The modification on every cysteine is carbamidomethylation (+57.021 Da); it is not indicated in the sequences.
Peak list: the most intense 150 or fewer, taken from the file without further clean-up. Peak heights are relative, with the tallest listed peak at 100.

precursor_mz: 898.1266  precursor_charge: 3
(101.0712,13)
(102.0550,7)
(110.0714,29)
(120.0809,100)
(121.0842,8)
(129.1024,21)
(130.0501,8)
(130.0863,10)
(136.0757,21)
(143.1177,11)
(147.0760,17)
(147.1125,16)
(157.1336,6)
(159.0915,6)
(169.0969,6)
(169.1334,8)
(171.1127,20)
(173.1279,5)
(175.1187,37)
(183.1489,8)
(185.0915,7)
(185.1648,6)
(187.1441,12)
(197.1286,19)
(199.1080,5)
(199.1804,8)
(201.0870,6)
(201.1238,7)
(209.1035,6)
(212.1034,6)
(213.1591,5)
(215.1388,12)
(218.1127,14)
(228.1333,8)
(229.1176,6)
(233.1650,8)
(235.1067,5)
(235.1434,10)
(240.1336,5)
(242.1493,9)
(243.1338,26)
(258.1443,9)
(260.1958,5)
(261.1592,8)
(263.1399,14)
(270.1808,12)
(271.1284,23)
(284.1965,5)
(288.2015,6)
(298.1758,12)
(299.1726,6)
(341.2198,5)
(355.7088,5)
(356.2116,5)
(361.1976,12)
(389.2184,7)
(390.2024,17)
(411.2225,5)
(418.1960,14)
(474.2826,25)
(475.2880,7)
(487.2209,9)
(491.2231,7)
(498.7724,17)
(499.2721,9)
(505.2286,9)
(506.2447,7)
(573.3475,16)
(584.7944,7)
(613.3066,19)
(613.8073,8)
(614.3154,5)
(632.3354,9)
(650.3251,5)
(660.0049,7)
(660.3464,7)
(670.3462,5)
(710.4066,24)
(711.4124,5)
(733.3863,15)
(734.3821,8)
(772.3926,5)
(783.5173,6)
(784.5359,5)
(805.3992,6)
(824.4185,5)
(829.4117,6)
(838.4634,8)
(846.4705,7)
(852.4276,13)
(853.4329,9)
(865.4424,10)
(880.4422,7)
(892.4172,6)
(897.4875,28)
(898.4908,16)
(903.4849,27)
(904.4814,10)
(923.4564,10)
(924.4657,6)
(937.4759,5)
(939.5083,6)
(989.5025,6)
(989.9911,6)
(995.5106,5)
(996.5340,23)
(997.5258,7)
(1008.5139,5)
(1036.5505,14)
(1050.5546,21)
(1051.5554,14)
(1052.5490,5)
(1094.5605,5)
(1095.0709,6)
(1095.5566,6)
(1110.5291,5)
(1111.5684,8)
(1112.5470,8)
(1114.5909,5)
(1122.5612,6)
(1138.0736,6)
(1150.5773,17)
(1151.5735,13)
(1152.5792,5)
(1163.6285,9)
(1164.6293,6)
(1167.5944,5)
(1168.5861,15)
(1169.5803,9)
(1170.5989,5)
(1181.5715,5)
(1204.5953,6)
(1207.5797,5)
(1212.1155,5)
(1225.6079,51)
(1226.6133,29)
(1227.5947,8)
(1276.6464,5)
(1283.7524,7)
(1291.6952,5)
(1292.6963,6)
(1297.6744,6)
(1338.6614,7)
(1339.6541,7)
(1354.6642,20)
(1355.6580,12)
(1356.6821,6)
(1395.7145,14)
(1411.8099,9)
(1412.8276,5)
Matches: {"LFEAFVIFCGLGINNTIMYDQVK": "90%"}
PTMs: only the fixed ones
Formula: C125H190N28O34S2
Calculated mass: 2691.3441 Da
Precursor mass error: +5.2 ppm
Cleavages seen: 6 of 22
Protein match: Dual 3',5'-cyclic-AMP and -GMP phosphodiesterase 11A (PDE11A, Q9HCR9)
Location: 546-568
Taxon: Homo sapiens
Residues whose order the peaks leave open: L1-F2, A4-L11, N14-V22
Matched peaks: {"101.07": "Q immonium", "102.06": "E immonium", "120.08": "F immonium", "121.08": "F immonium 13C", "129.10": "y1-H2O", "130.09": "y1-NH3", "136.08": "Y immonium", "147.11": "y1", "228.13": "int. GLG", "233.17": "a2", "261.16": "b2", "284.20": "int. LGI", "341.22": "int. GLGI", "390.20": "b3", "613.31": "y10++", "613.81": "y10++ 13C", "1207.58": "y10-H2O", "1225.61": "y10", "1226.61": "y10 13C", "1297.67": "b11", "1338.66": "y11", "1339.65": "y11 13C", "1354.66": "b12", "1355.66": "b12 13C", "1395.71": "y12"}

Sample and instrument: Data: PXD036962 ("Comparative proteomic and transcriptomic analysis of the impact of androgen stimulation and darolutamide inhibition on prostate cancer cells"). Biological source: Homo sapiens. The protease used was trypsin. The instrument was Q Exactive Plus, and the fragmentation method was HCD.